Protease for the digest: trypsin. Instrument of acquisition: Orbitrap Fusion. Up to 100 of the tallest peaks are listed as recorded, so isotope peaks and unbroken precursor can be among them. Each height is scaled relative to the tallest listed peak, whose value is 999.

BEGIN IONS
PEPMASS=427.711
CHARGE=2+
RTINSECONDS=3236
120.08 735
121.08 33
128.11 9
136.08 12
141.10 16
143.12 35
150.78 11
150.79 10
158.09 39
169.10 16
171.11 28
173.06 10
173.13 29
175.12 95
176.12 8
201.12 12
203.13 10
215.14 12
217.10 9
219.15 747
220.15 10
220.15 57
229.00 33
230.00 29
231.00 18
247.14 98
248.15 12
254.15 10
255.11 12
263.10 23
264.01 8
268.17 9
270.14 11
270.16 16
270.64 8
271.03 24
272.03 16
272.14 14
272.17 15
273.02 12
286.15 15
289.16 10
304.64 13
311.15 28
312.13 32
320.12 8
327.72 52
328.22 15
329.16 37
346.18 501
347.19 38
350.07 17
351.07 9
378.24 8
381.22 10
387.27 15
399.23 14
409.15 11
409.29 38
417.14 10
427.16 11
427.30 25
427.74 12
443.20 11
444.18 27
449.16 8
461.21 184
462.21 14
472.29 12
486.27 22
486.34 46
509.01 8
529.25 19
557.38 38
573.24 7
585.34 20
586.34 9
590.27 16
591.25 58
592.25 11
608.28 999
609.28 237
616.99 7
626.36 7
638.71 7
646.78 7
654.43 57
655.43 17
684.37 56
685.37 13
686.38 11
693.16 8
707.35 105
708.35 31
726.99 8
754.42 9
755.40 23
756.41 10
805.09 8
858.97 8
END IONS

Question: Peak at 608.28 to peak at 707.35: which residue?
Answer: They sit 99.07 apart, and that matches valine (V) (residue mass 99.07).

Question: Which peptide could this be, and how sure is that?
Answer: FVFDGNR
Probability correct: 0.99

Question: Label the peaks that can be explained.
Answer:
120.08,imm F
121.08,imm F+i
158.09,y1-NH3
173.06,int(DG)
175.12,y1
176.12,y1+i
219.15,a2
220.15,a2+i
247.14,b2
248.15,b2+i
263.10,int(FD)
272.14,y2-NH3
289.16,y2
304.64,y5^2
320.12,int(FDG)
329.16,y3-NH3
346.18,y3
347.19,y3+i
443.20,y4-H2O
444.18,y4-NH3
461.21,y4
462.21,y4+i
590.27,y5-H2O
591.25,y5-NH3
592.25,y5-NH3+i
608.28,y5
609.28,y5+i
707.35,y6
708.35,y6+i

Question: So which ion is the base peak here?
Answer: At m/z 608.28: y5, corresponding to the last 5 residues (FDGNR), charge 1+.

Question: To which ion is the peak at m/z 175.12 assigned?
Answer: The peak at m/z 175.12 is the ion y1, which here means the last residue (R), charge 1+.